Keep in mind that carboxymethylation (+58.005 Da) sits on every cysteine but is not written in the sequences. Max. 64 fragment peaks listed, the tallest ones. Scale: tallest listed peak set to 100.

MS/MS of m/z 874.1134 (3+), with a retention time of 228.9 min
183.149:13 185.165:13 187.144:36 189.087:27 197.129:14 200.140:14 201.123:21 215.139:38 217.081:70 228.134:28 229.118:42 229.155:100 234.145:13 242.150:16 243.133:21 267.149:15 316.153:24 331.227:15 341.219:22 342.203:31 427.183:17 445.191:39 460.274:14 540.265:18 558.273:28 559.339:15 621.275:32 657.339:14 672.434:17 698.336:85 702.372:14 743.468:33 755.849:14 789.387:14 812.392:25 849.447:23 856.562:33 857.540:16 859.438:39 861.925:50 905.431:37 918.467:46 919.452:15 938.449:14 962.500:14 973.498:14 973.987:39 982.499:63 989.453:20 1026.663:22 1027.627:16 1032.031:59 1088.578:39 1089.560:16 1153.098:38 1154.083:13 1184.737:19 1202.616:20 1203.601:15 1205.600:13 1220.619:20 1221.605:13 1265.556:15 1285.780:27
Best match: SEVELVQLVIDGVNYLIDCERR (0.99)
Formula: C113H186N30O39S | Intensity explained: 58% | Cleavages seen: 11 of 21 | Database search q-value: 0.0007
Labelled peaks:
621.275 → y4
698.336 → y11++
755.849 → y12++
812.392 → y13++
861.925 → y14++
918.467 → y15++
982.499 → y16++
1032.031 → y17++
1088.578 → y18++
1153.098 → y19++
1202.616 → y20++
217.081 → b2
316.153 → b3
445.191 → b4
558.273 → b5
657.339 → b6
973.498 → y16-H2O++
973.987 → y16-NH3++
427.183 → b4-H2O
540.265 → b5-H2O
189.087 → a2
200.140 → VQ-CO internal
201.123 → EV-CO internal
215.139 → EL-CO internal
228.134 → VQ internal
229.118 → EV internal
242.150 → QL internal
243.133 → EL internal
341.219 → LVQ internal
342.203 → VEL internal

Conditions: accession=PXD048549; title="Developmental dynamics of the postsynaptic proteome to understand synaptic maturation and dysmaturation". Organisms in this study: Callithrix jacchus and Mus musculus. Recorded for this sample: health: normal; time: adult; extract: postsynaptic density fraction. Protease used: trypsin. The measurements used Q Exactive HF-X as the mass spectrometer and HCD for fragmentation.